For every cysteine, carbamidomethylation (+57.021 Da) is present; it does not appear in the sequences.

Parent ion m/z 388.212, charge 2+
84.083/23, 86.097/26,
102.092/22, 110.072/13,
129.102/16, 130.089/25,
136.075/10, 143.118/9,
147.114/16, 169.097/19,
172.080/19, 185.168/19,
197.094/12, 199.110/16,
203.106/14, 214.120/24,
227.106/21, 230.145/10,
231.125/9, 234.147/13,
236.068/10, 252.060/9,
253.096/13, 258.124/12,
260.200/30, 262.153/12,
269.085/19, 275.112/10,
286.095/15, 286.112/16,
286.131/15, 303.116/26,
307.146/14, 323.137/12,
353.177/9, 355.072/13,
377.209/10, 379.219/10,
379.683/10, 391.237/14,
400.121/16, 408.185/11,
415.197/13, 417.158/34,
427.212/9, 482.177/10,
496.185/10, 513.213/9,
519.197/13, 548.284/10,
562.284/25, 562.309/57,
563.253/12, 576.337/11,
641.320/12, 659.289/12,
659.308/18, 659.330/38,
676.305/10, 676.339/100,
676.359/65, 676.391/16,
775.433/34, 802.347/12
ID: VNGNMIK
ID confidence: 99%
Share of listed intensity explained: 39% | Backbone bonds with an ion: 5 of 6 | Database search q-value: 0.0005 | Neutral mass: 774.409 Da | Order not shown by the fragments: G3-N4
Interpreted peaks: 676.339 [y6], 562.309 [y5], 417.158 [internal-NGNM], 260.200 [y2], 86.097 [imm(L/I)], 303.116 [internal-GNM], 130.089 [y1-NH3], 214.120 [b2], 84.083 [imm(K-NH3)], 659.308 [y6-NH3], 147.114 [y1], 286.112 [internal-NGN], 129.102 [y1-H2O], 391.237 [y3], 197.094 [b2-NH3], 379.683 [p-NH3++], 379.219 [p-H2O++]

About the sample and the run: The material is from Xenopus laevis. Proteolysis: trypsin.